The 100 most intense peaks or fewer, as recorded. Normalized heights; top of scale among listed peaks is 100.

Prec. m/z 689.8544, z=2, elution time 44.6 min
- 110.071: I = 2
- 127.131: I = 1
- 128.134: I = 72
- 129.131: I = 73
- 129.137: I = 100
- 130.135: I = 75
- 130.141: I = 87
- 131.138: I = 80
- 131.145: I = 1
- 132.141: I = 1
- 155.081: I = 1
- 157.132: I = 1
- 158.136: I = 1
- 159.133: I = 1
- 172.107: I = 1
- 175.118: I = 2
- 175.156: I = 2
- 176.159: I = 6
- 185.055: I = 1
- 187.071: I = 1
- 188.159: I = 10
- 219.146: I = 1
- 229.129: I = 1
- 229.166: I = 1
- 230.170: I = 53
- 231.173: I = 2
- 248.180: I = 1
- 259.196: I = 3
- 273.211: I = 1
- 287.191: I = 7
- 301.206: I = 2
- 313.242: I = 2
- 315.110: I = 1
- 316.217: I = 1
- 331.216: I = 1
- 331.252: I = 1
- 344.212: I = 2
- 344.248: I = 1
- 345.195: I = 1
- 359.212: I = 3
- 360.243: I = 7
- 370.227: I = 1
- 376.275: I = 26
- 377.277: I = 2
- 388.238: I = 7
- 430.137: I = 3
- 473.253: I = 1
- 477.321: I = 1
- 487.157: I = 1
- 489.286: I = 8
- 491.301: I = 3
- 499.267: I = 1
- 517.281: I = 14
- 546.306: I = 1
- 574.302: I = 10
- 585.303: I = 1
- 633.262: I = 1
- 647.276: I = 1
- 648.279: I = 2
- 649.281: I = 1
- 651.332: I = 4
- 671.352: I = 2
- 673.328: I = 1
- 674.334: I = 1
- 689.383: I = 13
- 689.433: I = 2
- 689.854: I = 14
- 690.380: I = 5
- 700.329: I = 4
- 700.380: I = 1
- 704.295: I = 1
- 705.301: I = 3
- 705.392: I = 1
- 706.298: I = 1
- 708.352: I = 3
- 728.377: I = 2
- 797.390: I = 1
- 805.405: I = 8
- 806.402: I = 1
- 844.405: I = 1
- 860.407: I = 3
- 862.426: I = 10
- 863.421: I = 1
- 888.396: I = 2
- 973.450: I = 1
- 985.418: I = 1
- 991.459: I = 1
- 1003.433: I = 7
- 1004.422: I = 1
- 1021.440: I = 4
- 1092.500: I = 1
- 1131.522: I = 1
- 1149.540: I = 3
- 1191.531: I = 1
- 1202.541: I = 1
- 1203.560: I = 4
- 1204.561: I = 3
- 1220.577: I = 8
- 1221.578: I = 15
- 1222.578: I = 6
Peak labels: 129.137 is reporter ion; 130.141 is reporter ion; 131.138 is reporter ion; 130.135 is reporter ion; 129.131 is reporter ion; 128.134 is reporter ion; 230.170 is cleaved tag; 376.275 is y1; 517.281 is b3; 689.854 is precursor++; 862.426 is y6; 574.302 is b4; 489.286 is a3; 805.405 is y5; 1003.433 is b8; 360.243 is a2; 388.238 is b2; 287.191 is b1; 651.332 is y3; 491.301 is y2; 259.196 is a1; 708.352 is y4; 430.137 is int PGC(cam)D; 728.377 is b6; 231.173 is cleaved tag isotope; 377.277 is y1 isotope; 671.352 is b5; 315.110 is int PGC(cam); 155.081 is int GP; 499.267 is b3-H2O; 370.227 is b2-H2O; 700.380 is a6; 973.450 is y7-H2O; 546.306 is a4; 132.141 is reporter ion isotope; 806.402 is y5 isotope; 187.071 is int EG; 985.418 is b8-H2O; 131.145 is reporter ion; 127.131 is reporter ion
Likeliest peptide: (tmt)-GTEGPGC(cam)DK(tmt)
Confidence: 99%
Theoretical neutral mass: 1377.6964 Da; Error: -1.6 ppm; Matched intensity: 82%; Bonds covered: 8 of 8; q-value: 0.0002; Organism: Homo sapiens; Measured neutral mass: 1377.694 Da

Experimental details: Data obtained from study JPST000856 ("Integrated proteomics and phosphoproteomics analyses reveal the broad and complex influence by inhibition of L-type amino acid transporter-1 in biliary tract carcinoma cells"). Organism: Homo sapiens. Recorded for this sample: strain: KKU-213; material: biliary tract cancer cells; extract: whole proteome. For digestion, trypsin was used. The data come from Q Exactive.